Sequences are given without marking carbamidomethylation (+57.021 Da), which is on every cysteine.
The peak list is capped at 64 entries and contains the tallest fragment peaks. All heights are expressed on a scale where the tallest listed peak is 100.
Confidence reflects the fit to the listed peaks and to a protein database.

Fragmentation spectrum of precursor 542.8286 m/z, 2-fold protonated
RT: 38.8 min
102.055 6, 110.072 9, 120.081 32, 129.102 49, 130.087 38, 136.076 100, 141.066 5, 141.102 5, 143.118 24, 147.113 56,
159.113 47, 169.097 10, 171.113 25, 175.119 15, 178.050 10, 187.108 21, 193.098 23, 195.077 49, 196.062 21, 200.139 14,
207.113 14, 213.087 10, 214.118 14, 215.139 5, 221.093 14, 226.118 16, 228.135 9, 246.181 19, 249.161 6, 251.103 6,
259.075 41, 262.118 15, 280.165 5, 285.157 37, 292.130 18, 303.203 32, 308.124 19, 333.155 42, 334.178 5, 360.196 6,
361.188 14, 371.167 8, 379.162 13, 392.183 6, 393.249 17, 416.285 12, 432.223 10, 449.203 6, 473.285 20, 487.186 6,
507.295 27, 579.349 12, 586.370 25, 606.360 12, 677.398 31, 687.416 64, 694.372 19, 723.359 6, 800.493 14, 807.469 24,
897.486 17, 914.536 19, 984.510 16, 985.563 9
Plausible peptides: {"VANLTIINAR": "high, 99%"}
PTMs: none; Precursor error: +2.4 ppm; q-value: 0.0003; Protein match: Soluble ligand binding domain-containingprotein (TPE_1069, S5ZTV9); Residues whose order the peaks leave open: N8-A9
Fragment assignments: 143.118 -> a2, 171.113 -> b2, 175.119 -> y1, 285.157 -> b3, 360.196 -> y3, 473.285 -> y4, 586.370 -> y5, 687.416 -> y6, 800.493 -> y7, 914.536 -> y8, 985.563 -> y9
Further peaks fit a co-eluting peptide: VSGYAVNFVK (2+), giving 147.113 -> y1, 187.108 -> b2, 246.181 -> y2, 393.249 -> y3, 507.295 -> y4, 606.360 -> y5, 677.398 -> y6, 897.486 -> y8, 984.510 -> y9

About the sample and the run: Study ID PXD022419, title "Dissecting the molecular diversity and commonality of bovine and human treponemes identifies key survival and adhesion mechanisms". Experimental condition: organism: Treponema pedis; material: cell pellet. The peptides result from digestion with trypsin. The peptides were measured on Q Exactive.